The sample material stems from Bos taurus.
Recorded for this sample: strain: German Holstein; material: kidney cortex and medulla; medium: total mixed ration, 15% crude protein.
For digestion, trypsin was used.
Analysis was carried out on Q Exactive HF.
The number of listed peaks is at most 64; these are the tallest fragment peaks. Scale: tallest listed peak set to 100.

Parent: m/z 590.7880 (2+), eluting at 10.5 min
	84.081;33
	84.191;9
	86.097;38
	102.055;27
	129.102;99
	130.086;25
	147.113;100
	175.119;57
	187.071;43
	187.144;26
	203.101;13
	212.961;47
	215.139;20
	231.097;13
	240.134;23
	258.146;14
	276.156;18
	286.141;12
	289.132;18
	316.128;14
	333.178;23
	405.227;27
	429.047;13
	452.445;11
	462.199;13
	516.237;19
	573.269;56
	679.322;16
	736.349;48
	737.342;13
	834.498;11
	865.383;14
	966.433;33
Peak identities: y_1 +K (147.113); y_2 +E (276.156); y_7 (679.322); y_8 +G (736.349); y_9 +E (865.383); y_10 +T (966.433); b_2 +LT (215.139); y_1-H2O (129.102); y_1-NH3 (130.086); y_2-H2O (258.146); a_2 (187.144); immonium K-NH3 (84.081); immonium L/I (86.097); immonium E (102.055)
Rank 1: LTTEGSSGATEK (secure, 99%)
Modified residues: none; Chemical formula: C47H81N13O22; Calculated monoisotopic mass: 1179.5619 Da; Precursor error: -0.4 ppm; Explained intensity: 54%; Cleavages seen: 6 of 11; Precursor neutral mass: 1179.561 Da